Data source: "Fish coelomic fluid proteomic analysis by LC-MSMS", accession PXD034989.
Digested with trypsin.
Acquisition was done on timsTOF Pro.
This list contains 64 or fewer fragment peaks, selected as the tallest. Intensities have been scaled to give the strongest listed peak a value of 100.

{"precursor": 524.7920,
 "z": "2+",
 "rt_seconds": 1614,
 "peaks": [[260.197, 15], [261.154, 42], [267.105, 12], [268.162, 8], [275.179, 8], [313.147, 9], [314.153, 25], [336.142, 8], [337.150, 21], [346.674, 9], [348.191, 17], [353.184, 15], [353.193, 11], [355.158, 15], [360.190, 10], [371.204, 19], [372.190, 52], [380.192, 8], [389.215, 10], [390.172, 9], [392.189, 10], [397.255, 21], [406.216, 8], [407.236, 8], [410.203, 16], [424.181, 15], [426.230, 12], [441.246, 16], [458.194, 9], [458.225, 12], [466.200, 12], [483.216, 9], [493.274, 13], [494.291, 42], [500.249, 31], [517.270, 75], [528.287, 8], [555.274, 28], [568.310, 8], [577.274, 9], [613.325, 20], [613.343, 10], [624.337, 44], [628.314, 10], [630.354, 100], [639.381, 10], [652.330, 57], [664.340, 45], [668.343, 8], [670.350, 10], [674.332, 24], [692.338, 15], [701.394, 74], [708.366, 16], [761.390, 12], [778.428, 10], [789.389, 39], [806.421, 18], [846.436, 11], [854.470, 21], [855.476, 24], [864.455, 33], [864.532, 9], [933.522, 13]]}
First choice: AIYALGAQNK - 99%
Molecular formula: C47H77N13O14
Share of listed intensity explained: 36%
Measured neutral mass: 1047.569 Da
Peak annotations: 630.354 = y6; 517.270 = y5; 701.394 = y7; 372.190 = y3-NH3; 261.154 = y2; 864.455 = y8; 500.249 = y5-NH3; 613.325 = y6-NH3; 371.204 = y3-H2O; 348.191 = b3; 389.215 = y3